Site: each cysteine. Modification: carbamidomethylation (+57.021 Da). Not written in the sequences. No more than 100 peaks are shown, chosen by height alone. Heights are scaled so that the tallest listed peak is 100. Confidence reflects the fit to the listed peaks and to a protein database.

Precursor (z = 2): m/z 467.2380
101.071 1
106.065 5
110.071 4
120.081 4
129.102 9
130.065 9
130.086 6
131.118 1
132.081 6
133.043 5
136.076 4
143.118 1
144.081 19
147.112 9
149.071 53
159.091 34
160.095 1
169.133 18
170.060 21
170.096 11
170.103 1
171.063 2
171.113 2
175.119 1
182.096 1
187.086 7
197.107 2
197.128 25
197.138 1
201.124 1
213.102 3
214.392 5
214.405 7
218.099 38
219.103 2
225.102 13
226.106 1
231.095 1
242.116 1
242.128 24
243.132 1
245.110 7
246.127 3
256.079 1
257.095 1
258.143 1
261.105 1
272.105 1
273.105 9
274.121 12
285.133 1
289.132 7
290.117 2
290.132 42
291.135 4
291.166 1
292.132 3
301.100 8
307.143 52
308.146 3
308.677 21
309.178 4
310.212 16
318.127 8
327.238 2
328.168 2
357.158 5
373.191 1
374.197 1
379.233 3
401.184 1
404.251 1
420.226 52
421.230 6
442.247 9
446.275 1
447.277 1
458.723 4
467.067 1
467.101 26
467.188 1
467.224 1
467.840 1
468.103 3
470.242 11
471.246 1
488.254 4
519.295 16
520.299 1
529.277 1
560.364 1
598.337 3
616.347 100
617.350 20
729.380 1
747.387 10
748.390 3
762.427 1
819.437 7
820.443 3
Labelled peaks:
  129.10 y1-18
  130.09 y1-17
  133.04 imm(C(cam))
  147.11 y1
  159.09 imm(W)
  160.10 imm(W)+i
  169.13 int(PV-28)
  197.13 int(PV)
  246.13 int(LC-28)
  274.12 int(LC)
  289.13 y2-18
  290.12 y2-17
  290.13 a2
  291.14 a2+i
  307.14 y2
  308.15 y2+i
  308.68 y5^2
  309.18 y5^2+i
  310.21 int(PVL)
  318.13 b2
  328.17 int(MPV)
  373.19 int(VLC)
  374.20 y6^2
  420.23 y3
  421.23 y3+i
  458.72 prec-17^2
  470.24 int(PVLC)
  471.25 int(PVLC)+i
  519.30 y4
  520.30 y4+i
  616.35 y5
  617.35 y5+i
  747.39 y6
  748.39 y6+i
Suggested sequence: WMPVLCK (99%)
Formula: C43H68N10O9S2; Theoretical neutral mass: 932.4612 Da; Precursor error: +0.2 ppm; Bonds covered: 6 of 6; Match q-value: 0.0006

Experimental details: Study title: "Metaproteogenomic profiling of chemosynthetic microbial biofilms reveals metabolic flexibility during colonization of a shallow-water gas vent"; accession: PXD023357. Sample conditions: organism: microbial mat metagenome (Epsilon- and Gammaproteobacteria); material: filamentous microbial biofilm; setting: shallow-water marine gas vent, about 3 m depth; extract: total protein, Laemmli buffer and urea, in-gel trypsin digest; method: label-free nanoLC-MS/MS, C18, Q Exactive HF, data-dependent acquisition. The sample was digested using trypsin.